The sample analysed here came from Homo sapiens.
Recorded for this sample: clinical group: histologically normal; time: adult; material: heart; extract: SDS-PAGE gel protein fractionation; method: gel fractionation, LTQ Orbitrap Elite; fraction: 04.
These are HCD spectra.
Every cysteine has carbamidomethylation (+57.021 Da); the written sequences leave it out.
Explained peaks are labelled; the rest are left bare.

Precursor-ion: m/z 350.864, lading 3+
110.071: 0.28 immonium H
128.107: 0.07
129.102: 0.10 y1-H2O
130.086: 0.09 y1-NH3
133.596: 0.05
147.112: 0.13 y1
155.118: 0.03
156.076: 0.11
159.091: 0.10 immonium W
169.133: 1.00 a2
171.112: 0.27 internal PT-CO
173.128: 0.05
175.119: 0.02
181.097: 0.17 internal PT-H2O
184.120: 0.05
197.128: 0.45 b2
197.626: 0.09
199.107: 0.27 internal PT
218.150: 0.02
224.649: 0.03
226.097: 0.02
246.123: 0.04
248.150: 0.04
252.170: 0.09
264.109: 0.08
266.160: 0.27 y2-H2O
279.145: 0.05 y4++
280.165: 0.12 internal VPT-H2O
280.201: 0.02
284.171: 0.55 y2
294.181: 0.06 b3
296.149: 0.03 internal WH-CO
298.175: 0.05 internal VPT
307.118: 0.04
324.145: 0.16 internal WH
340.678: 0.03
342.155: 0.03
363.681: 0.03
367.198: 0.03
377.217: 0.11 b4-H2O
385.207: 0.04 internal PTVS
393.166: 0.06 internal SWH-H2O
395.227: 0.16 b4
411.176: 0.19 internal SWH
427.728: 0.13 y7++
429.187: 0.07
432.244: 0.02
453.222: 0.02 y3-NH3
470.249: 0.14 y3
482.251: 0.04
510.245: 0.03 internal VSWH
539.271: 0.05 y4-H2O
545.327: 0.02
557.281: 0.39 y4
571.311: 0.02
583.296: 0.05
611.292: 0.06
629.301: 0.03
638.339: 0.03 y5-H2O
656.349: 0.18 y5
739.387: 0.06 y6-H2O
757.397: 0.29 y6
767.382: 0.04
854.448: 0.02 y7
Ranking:
1. PVPTVSWHK (firm)
PTMs: none | Elemental formula: C50H75N13O12 | Bond coverage: 7 of 8 | Taxon: Homo sapiens